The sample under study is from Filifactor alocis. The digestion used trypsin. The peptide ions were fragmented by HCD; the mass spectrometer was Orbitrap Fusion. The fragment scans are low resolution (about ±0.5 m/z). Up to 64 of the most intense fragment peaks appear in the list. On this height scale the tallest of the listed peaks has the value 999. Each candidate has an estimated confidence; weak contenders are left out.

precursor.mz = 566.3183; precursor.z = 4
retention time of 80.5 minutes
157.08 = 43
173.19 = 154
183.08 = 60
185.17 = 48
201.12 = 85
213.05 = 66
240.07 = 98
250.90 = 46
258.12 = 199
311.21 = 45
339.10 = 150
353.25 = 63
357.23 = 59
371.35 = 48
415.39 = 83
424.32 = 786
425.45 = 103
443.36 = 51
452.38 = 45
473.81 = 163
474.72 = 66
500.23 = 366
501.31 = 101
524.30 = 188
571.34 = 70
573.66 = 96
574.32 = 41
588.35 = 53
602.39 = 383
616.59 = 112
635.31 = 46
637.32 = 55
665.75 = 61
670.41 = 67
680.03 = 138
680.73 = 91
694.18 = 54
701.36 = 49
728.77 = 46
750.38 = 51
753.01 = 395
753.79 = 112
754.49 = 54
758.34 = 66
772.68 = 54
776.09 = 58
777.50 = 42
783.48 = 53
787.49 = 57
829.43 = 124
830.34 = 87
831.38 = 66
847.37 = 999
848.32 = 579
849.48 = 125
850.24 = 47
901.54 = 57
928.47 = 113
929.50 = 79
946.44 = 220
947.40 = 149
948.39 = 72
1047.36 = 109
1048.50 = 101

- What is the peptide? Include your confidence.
  EFKLEEAVLGVTVPLHPGAQK - 95%

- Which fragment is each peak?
  258.12 y2-NH3 | 424.32 b7(2+) or y8(2+) | 473.81 b8(2+) or y9(2+) | 500.23 y5 | 501.31 y5 isotope | 524.30 y10(2+) | 573.66 y11(2+) | 602.39 y12(2+) | 637.32 y6 | 750.38 y7 | 758.34 b6-H2O | 829.43 y8-H2O or b7-H2O | 847.37 y8 or b7 | 928.47 y9-H2O or b8-H2O | 946.44 y9 or b8

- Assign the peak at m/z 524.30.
  m/z 524.30 corresponds to y10(2+), i.e. the last 10 residues (TVPLHPGAQK), charge 2+.

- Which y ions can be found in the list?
  y5, y6, y7, y10, y11 and y12.

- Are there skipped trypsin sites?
  1 missed: after K3.

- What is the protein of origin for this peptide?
  TRAP transporter solute receptor, TAXI family (HMPREF0389_00704, D6GPT1), residues 309 to 329.